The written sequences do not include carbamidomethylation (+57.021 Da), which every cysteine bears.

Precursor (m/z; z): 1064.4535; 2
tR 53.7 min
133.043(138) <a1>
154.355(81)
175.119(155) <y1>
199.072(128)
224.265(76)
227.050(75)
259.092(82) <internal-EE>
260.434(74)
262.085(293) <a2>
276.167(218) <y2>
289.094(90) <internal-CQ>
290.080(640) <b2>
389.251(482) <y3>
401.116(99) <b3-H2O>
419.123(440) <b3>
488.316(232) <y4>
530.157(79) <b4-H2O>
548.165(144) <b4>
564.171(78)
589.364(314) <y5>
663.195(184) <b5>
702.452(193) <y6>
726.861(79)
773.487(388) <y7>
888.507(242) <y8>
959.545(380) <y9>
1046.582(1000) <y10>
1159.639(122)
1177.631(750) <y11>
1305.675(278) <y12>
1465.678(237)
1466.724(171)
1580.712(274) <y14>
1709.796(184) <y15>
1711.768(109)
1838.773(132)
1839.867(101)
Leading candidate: CEEEDCQMSADALTVLTR (0.99)
Chemical formula: C83H138N24O35S3
Calculated mass: 2126.8919 Da
Precursor error: +0.3 ppm
Matched intensity: 83%
Order not shown by the fragments: C1-E2

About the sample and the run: Enzyme used for proteolysis: trypsin. Mass spectrometer Q Exactive, fragmentation HCD.